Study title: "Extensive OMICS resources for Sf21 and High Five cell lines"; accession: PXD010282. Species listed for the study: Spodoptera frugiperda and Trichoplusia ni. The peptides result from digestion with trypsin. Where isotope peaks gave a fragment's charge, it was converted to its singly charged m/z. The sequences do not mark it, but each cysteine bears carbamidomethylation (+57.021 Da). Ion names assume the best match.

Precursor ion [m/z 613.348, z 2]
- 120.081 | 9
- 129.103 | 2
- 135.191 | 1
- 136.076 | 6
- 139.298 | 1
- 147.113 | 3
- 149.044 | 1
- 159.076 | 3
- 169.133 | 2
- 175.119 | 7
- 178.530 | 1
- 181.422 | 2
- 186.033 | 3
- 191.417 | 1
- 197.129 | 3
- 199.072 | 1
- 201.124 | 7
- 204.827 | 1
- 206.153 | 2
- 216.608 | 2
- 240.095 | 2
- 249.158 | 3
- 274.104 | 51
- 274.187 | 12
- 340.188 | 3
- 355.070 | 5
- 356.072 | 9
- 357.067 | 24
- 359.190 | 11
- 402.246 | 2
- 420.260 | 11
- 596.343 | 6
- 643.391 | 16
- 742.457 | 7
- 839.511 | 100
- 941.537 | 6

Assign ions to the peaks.
- b2, 159.076
- int(PV-CO), 169.133
- y1, 175.119
- int(PV), 197.129
- b3, 274.104
- y4, 402.246
- y9^2, 420.260
- y7, 643.391
- y8, 742.457
- y9, 839.511

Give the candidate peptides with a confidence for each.
TGDIPVGALVGAR, 0.99

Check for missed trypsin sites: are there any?
Missed sites: 0.

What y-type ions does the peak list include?
y1, y4, y7, y8 and y9.

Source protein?
dual-specificity kinase (LOC113498097, A0A7E5VZQ4, Trichoplusia ni), residues 2 to 14.